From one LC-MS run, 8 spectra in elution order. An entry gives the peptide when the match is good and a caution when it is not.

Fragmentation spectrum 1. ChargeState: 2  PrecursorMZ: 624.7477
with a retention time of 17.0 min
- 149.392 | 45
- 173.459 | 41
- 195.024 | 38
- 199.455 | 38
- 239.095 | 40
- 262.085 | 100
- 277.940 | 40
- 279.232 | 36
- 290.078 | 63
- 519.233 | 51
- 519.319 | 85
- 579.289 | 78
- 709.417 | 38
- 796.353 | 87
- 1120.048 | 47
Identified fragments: 519.233 [y5]; 796.353 [y7]; 290.078 [b2]; 262.085 [a2]
Peptide matches: {"EC(cam)YYNLNDAS": "60%"}

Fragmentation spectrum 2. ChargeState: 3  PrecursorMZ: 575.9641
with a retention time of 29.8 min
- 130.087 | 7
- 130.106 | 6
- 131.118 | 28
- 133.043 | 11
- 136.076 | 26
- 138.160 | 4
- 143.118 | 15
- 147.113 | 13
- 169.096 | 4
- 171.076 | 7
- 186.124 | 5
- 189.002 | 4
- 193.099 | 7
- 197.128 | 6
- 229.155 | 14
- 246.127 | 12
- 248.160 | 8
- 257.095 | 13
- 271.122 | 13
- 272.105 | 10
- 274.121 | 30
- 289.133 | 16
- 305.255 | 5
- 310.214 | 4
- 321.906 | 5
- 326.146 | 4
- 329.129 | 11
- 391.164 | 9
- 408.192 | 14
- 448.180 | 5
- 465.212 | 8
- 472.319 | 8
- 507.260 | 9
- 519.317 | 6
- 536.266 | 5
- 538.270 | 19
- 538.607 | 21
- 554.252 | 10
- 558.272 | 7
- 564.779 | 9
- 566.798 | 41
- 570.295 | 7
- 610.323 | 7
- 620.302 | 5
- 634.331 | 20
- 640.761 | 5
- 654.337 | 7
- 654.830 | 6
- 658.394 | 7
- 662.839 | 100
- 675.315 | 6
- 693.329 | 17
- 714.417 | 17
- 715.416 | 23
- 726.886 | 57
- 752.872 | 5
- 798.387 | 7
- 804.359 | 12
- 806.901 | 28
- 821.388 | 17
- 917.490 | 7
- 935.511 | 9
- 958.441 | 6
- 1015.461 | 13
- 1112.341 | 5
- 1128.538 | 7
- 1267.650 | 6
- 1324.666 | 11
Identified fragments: 147.113 [y1]; 248.160 [y2]; 408.192 [y3]; 507.260 [y4]; 693.329 [y6]; 821.388 [y7]; 1015.461 [y8]; 1128.538 [y9]; 564.779 [y9(2+)]; 1324.666 [y11]; 662.839 [y11(2+)]; 726.886 [y12(2+)]; 806.901 [y13(2+)]; 538.270 [y13(3+)]; 274.121 [b2]; 610.323 [b10(2+)]; 130.087 [y1-17]; 391.164 [y3-17]; 675.315 [y6-18]; 804.359 [y7-17]; 654.337 [y11-17(2+)]; 798.387 [y13-17(2+)]; 193.099 [b3-17(2+)]; 246.127 [a2]; 570.295 [precursor-17(3+)]; 197.128 [int. PV]; 289.133 [int. C(cam)K]; 310.214 [int. PVL]; 133.043 [immonium C(cam)]; 538.607 [y13(3+) 13C]
Peptide matches: {"IC(cam)KPVLH(cam)QGEVC(cam)TK": "65%", "IC(cam)K(cam)PVLHQGEVC(cam)TK": "10%"}
The fragments leave the site open.

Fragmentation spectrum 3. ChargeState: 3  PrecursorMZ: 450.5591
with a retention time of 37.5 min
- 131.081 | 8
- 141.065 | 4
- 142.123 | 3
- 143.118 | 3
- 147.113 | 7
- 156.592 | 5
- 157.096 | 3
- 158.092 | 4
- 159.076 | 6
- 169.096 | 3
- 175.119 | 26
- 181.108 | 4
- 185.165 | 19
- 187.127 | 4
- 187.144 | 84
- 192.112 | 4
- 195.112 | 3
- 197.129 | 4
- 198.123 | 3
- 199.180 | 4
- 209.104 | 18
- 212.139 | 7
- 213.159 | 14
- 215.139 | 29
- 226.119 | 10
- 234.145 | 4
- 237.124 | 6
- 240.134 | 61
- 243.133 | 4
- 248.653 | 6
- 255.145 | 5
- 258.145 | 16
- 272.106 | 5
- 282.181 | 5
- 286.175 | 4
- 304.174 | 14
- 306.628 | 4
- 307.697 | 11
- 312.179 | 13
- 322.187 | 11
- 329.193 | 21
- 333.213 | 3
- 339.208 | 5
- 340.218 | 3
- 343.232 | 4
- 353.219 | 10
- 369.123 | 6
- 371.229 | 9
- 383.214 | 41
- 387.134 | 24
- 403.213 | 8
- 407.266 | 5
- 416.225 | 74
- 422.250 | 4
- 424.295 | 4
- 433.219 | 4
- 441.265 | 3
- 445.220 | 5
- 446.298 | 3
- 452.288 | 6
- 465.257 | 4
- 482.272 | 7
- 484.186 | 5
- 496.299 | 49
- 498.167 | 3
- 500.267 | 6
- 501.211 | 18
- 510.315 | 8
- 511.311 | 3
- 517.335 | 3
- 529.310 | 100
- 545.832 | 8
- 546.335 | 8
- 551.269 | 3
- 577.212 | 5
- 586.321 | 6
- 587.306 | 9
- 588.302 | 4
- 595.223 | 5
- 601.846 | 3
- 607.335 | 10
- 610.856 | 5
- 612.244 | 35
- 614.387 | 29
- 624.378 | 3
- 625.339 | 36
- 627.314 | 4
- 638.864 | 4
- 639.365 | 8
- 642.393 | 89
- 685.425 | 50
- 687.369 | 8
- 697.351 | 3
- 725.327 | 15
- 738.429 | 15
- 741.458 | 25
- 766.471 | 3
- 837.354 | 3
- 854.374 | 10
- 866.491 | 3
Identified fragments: 175.119 [y1]; 312.179 [y2]; 156.592 [y2(2+)]; 383.214 [y3]; 192.112 [y3(2+)]; 496.299 [y4]; 248.653 [y4(2+)]; 625.339 [y5]; 738.429 [y6]; 866.491 [y7]; 482.272 [y8(2+)]; 272.106 [b2]; 387.134 [b3]; 484.186 [b4]; 612.244 [b5]; 306.628 [b5(2+)]; 725.327 [b6]; 854.374 [b7]; 158.092 [y1-17]; 607.335 [y5-18]; 304.174 [y5-18(2+)]; 369.123 [b3-18]; 595.223 [b5-17]; 837.354 [b7-17]; 322.187 [int. IAH]
Peptide matches: {"C(pyrocam)KDPQLEIAHR": "75%"}

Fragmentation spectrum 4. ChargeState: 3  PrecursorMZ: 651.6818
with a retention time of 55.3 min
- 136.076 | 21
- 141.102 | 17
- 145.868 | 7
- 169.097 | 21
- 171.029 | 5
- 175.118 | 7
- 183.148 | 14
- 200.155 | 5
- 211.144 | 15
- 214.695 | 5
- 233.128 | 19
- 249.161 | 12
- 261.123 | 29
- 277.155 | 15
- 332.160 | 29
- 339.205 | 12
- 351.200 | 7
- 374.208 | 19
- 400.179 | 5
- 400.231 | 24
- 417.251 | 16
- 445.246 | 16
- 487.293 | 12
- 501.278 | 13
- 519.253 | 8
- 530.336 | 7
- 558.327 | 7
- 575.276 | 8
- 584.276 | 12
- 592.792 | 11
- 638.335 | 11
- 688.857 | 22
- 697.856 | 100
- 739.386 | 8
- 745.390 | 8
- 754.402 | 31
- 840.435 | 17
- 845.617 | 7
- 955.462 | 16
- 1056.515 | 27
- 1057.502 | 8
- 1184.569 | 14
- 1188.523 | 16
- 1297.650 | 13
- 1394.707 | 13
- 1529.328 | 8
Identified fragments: 175.118 [y1]; 400.231 [y3]; 501.278 [y4]; 638.335 [y5]; 739.386 [y6]; 840.435 [y7]; 955.462 [y8]; 1056.515 [y9]; 1184.569 [y10]; 592.792 [y10(2+)]; 1297.650 [y11]; 1394.707 [y12]; 697.856 [y12(2+)]; 754.402 [y13(2+)]; 169.097 [b2]; 332.160 [b3]; 445.246 [b4]; 558.327 [b5]; 584.276 [y10-17(2+)]; 688.857 [y12-18(2+)]; 745.390 [y13-18(2+)]; 141.102 [a2]; 417.251 [a4]; 530.336 [a5]; 183.148 [int. LP-28]; 211.144 [int. LP]; 233.128 [int. PY-28]; 249.161 [int. YI-28]; 261.123 [int. PY]; 277.155 [int. YI]; 339.205 [int. PLQ]; 374.208 [int. PYI]; 487.293 [int. PYIL]; 136.076 [immonium Y]
Peptide matches: {"APYILPLQTDTTHTPQR with an M+1 precursor": "99%"}

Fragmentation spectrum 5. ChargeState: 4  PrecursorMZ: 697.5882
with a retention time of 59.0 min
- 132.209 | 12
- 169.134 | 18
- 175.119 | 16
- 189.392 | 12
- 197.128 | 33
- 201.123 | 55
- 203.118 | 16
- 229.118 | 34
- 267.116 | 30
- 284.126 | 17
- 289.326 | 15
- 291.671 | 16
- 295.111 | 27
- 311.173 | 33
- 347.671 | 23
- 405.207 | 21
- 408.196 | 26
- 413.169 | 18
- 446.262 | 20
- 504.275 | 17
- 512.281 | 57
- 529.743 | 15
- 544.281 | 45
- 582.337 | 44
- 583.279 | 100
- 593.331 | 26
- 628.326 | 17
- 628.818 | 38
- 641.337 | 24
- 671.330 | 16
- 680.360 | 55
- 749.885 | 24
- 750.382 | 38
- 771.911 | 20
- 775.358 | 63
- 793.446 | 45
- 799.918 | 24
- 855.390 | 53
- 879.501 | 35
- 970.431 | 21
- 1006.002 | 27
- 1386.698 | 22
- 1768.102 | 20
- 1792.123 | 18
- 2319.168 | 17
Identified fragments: 175.119 [y1]; 405.207 [y3]; 504.275 [y4]; 641.337 [y5]; 628.818 [y11(2+)]; 749.885 [y13(2+)]; 628.326 [b7]; 775.358 [b8]; 529.743 [b11(2+)]; 855.390 [b9-17]; 284.126 [int. PGE]; 413.169 [int. PGEE]; 750.382 [y13(2+) 13C]
Peptide matches: {"GQGRGTAM(ox)PGEEVLESSQEALHVTER with an M+3 precursor": "85%"}

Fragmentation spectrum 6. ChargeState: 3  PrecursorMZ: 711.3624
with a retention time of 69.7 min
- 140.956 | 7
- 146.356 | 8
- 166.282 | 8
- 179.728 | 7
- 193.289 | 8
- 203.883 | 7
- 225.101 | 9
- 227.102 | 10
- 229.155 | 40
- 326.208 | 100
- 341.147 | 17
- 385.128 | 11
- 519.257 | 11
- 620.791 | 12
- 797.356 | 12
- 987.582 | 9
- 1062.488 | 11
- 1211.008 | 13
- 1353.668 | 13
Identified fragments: 229.155 [y2]; 326.208 [y3]; 225.101 [b2]; 385.128 [b3]; 797.356 [b7]; 620.791 [b11(2+)]; 1353.668 [b12]; 227.102 [int. PE]; 341.147 [int. PEN]
Peptide matches: {"SHC(cam)IAEVEKDAIPENLPPL": "90%"}

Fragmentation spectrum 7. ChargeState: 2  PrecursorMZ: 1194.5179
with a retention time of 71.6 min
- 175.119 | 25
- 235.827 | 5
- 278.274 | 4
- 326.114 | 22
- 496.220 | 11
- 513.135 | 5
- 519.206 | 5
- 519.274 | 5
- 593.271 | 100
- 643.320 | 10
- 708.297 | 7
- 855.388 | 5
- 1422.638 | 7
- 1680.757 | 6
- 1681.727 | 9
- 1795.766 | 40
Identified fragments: 175.119 [y1]; 326.114 [y2]; 496.220 [y4]; 593.271 [y5]; 708.297 [y6]; 643.320 [b7]; 855.388 [b9]; 1422.638 [b13]; 1680.757 [b15]; 1795.766 [b16]
Peptide matches: {"AASGAERPDFC(cam)FLEEDPGLC(triox)R": "40%"}

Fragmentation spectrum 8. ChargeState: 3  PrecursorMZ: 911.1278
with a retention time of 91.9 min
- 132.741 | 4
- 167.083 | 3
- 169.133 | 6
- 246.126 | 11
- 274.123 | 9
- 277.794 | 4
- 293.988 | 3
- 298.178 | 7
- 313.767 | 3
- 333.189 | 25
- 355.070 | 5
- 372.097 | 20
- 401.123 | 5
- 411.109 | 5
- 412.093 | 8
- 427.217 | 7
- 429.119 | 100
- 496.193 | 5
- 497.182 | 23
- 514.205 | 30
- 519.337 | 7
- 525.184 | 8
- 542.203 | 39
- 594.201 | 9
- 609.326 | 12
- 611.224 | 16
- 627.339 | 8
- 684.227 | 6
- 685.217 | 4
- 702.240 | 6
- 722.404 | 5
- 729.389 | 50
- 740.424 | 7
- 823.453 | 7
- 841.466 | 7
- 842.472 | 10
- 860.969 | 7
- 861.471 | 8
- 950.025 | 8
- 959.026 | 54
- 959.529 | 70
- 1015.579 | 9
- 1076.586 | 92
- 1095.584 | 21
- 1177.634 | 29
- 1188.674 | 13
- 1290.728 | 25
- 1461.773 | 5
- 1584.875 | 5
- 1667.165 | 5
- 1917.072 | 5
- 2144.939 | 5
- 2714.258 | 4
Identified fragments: 333.189 [y3]; 729.389 [y7]; 842.472 [y8]; 1076.586 [y10]; 1177.634 [y11]; 1290.728 [y12]; 860.969 [y16(2+)]; 959.026 [y18(2+)]; 1095.584 [y20(2+)]; 372.097 [b3]; 429.119 [b4]; 542.203 [b5]; 702.240 [b6]; 950.025 [y18-18(2+)]; 355.070 [b3-17]; 411.109 [b4-18]; 412.093 [b4-17]; 684.227 [b6-18]; 401.123 [a4]; 514.205 [a5]; 246.126 [int. IC(cam)-28]; 274.123 [int. IC(cam)]; 298.178 [int. PVT]; 427.217 [int. PVTE]; 627.339 [int. PVTESI]; 861.471 [y16(2+) 13C]; 959.529 [y18(2+) 13C]
Peptide matches: {"C(cam)N(-nh3)NGIC(cam)IPVTESILTPHIPALDGTR": "35%", "C(cam)NN(-nh3)GIC(cam)IPVTESILTPHIPALDGTR": "35%"}
The fragments leave the site open.

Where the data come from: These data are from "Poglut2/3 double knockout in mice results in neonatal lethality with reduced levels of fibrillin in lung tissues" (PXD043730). The sample originates from Mus musculus. The protease used was trypsin. Measured on Q Exactive (HCD).